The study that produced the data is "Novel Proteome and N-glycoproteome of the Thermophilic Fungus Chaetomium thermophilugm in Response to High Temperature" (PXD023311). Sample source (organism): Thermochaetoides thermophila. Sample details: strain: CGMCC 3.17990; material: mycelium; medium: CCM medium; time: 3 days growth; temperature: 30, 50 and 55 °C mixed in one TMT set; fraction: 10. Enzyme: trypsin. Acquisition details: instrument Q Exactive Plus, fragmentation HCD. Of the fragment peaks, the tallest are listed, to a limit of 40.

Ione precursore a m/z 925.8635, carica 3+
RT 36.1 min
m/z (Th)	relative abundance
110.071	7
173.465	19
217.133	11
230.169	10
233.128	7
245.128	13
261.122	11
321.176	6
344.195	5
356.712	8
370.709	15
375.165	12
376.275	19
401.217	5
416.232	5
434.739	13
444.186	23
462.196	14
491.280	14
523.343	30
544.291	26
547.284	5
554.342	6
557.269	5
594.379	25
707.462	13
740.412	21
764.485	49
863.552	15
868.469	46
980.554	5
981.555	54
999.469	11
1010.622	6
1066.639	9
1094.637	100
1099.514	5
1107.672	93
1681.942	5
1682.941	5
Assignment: [+229.1629]-GEQPVQLLPYNSLPFVGLAFK[+229.1629], 99%
Modified residues: a TMT 6/10/11-plex tag on the N-terminus and a TMT 6/10/11-plex tag on K21; Calculated mass: 2774.5777 Da; Error: -3.2 ppm; Bond coverage: 14 of 20; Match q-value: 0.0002; Protein match: Elongation factor G, mitochondrial (MEF1, G0SBX5); Residues: 889-909; Neutral mass: 2774.569 Da; Residues whose order the peaks leave open: G1-E2, P4-V5, P9-L13
Annotated peaks:
- 1094.637: b8
- 1107.672: y8
- 981.555: b7
- 764.485: y5
- 868.469: b6
- 523.343: y2
- 544.291: b3
- 594.379: y3
- 740.412: b5
- 376.275: y1
- 863.552: y6
- 462.196: internal PYNS
- 245.128: internal PF
- 707.462: y4
- 375.165: internal PYN
- 217.133: internal PF-CO
- 261.122: internal PY
- 230.169: whole tag
- 1066.639: a8
- 233.128: internal PY-CO
- 554.342: y8^2
- 1010.622: y7
- 401.217: internal PFVG
- 1682.941: y13+i
- 344.195: internal PFV
- 416.232: b2
- 1681.942: y13